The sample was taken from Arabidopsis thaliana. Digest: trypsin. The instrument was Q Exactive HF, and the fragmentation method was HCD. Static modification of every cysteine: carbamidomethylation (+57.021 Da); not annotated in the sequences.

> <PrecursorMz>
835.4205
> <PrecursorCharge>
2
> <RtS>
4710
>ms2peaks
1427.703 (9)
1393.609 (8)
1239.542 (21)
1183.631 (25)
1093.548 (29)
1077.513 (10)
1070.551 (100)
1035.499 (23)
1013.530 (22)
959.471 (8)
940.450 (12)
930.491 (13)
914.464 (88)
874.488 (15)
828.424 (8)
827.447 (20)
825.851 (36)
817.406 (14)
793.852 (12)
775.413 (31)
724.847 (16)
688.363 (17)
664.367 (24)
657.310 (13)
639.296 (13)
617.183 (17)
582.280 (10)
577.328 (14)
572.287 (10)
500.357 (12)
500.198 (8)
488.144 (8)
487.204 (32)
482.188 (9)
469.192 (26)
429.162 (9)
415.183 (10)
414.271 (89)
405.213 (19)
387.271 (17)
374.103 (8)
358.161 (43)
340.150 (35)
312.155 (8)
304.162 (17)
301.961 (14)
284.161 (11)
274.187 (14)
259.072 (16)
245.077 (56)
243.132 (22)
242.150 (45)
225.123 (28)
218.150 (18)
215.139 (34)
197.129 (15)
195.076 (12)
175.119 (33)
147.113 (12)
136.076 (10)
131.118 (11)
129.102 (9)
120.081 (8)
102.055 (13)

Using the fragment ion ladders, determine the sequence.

Since the precursor at m/z 835.4205 has charge 2+, its neutral mass is 1668.826 Da.

The y series is read from the C-terminus and starts from water plus a proton (19.018):
y1 147.113: +128.095 = K
y2 218.150: +71.037 = A
y4 414.271: +196.121 = a gap that could be P + V
y5 577.328: +163.057 = Y
y6 664.367: +87.039 = S
y8 914.464: +250.097 = a gap that could be S + Y
y9 1013.530: +99.066 = V
y10 1070.551: +57.021 = G
y11 1183.631: +113.080 = L/I
y13 1427.703: +244.072 = a gap that could be D + E, or M(+15.99) + P
Delta mass, final y ion to intact peptide (MH+): 242.13 = a gap that could be E + L/I, or K + N

Take a proton (1.007) as the start and read the b series from the N-terminus:
b2 243.132: +242.125 = a gap that could be E + L/I, or K + N
b3 358.161: +115.029 = D
b4 487.204: +129.043 = E
b6 657.310: +170.106 = a gap that could be A + V, or G + L/I

Sequence with mass gaps: <gap 242.125>DELGV<gap 250.097>SY<gap 196.121>AK. L = Leu or Ile.

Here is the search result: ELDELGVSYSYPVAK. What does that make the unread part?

242.125: EL, 242.127 by calculation
250.097: SY, 250.095 by calculation
196.121: PV, 196.121 by calculation
Total: 1668.825 Da calculated, 1668.826 Da from the precursor.

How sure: secure
Identified fragments: y10 at 1070.55, y4 at 414.27, y8 at 914.46, int DE at 245.08, b3 at 358.16, b3-H2O at 340.15, a2 at 215.14, b4 at 487.20, b2-H2O at 225.12, b4-H2O at 469.19, y11 at 1183.63, y6 at 664.37, b2 at 243.13, y9 at 1013.53, y7-H2O^2+ at 405.21, y2 at 218.15, int PV at 197.13, y5 at 577.33, a1 at 102.06, b6 at 657.31, b6-H2O at 639.30, y1 at 147.11, int DELG at 415.18, imm(Y) at 136.08, b5-H2O at 582.28, y13 at 1427.70, y1-H2O at 129.10